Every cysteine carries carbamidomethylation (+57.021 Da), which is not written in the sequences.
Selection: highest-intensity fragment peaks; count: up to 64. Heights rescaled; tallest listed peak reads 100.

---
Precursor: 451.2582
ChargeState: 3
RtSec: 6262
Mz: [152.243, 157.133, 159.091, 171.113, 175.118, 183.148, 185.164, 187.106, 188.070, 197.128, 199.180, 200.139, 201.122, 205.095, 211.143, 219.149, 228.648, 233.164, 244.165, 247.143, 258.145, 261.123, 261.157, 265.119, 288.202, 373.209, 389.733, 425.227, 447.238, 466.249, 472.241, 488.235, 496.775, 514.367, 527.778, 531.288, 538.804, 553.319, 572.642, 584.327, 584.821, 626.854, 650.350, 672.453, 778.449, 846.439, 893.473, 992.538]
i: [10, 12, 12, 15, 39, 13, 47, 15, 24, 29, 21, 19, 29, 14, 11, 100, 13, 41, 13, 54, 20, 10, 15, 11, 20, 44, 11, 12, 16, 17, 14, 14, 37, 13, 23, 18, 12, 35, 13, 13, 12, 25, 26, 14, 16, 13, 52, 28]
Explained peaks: 219.15 -> a2 | 247.14 -> b2 | 261.16 -> y4^2 | 389.73 -> y6^2 | 447.24 -> y7^2 | 472.24 -> internal VDKE | 496.78 -> y8^2 | 553.32 -> y9^2 | 626.85 -> y10^2 | 650.35 -> y5 | 778.45 -> y6 | 893.47 -> y7 | 992.54 -> y8
Best match: VFIVDKENFLK (prob. 99%)
Mods: none | Molecular formula: C65H102N14O17 | Intensity explained: 40% | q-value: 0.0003 | Taxon: Aquifex aeolicus | Order not fixed by the main ion series: N8-K11

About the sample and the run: This one is from Aquifex aeolicus. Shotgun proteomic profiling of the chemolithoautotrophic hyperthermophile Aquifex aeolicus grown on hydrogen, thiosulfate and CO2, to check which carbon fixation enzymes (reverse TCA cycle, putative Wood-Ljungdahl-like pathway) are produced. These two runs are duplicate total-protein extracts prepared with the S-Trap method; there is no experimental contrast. Recorded for this sample: strain: VF5; material: cells; medium: SME mineral medium with thiosulfate under H2/CO2; time: late exponential phase; extract: total protein extract (5% SDS), S-Trap digestion. The protease here was trypsin. Note that the data were acquired on Q Exactive with HCD fragmentation.